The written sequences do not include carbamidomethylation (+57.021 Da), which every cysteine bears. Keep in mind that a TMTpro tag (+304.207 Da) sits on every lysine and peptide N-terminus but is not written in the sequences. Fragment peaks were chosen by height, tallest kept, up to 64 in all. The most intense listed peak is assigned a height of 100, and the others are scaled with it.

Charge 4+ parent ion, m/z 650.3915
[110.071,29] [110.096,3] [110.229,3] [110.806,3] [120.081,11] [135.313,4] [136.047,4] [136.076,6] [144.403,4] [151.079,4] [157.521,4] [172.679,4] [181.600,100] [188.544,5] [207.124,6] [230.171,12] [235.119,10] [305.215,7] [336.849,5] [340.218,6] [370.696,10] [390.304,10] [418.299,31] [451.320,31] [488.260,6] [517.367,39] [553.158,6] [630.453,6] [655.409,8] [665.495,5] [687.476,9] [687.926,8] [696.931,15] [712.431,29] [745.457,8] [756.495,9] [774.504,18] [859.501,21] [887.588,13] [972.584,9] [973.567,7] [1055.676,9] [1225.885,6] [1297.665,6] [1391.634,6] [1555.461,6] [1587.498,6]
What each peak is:
- y1, 451.320
- y3, 655.409
- y4, 712.431
- y5, 859.501
- y6, 972.584
- b1, 418.299
- b2, 517.367
- b3, 630.453
- b4, 687.476
- b5, 774.504
- b6, 887.588
- b8, 1055.676
- b11²⁺, 696.931
- b12²⁺, 745.457
- b5-H2O, 756.495
- b11-H2O²⁺, 687.926
- a1, 390.304
- internal PH-CO, 207.124
- internal PH, 235.119
- imm(H), 110.071
- imm(F), 120.081
- whole tag, 305.215
Proposed peptide: LVIGSLPAHLSPHLFGGFK
ID confidence: 0.99
Next best: none
Chemical formula: C112[13C]14H198N26[15N]4O28; Precursor mass error: +1.0 ppm; Matched intensity: 59%; Cleavages seen: 14 of 18; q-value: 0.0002; Organism: Mus musculus; Observed mass: 2597.537 Da; Order not fixed by the main ion series: P7-A8, H9-S11, G17-F18

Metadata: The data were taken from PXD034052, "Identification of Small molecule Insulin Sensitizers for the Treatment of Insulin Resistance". Sample organism: Mus musculus. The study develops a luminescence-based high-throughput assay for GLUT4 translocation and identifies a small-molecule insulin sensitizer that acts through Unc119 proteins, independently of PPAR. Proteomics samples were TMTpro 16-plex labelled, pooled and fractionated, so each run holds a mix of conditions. Conditions of this sample: multiplex: pooled TMTpro-16plex channels of mixed experimental conditions. The protein sample was treated with trypsin for digestion. The spectra come from Orbitrap Eclipse, and fragmentation was by HCD.